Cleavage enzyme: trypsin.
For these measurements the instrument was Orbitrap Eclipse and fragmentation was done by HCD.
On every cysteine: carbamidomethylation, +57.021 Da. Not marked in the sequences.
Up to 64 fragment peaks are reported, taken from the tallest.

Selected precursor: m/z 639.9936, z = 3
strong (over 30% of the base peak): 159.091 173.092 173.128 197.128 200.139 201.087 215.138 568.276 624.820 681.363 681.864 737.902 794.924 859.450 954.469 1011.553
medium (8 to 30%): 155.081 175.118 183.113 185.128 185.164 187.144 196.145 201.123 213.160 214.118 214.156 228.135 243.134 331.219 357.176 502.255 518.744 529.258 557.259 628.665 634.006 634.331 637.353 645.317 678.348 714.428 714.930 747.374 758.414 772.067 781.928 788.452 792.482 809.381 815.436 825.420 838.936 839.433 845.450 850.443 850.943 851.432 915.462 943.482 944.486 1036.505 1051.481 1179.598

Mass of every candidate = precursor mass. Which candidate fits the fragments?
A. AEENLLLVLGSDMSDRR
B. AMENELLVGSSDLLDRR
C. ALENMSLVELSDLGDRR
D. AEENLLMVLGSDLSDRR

Option A: AEENLLLVLGSDMSDRR.

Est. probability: 99%
Explained peaks: {"173.092": "a2", "175.118": "y1", "201.087": "b2", "331.219": "y2", "357.176": "internal-ENL", "518.744": "y9²⁺", "529.258": "a5", "557.259": "b5", "568.276": "y10²⁺", "624.820": "y11²⁺", "681.363": "y12²⁺", "681.864": "y12²⁺ isotope", "737.902": "y13²⁺", "794.924": "y14²⁺", "850.443": "y15-H2O²⁺", "850.943": "y15-H2O²⁺ isotope", "859.450": "y15²⁺", "915.462": "y16-NH3²⁺"}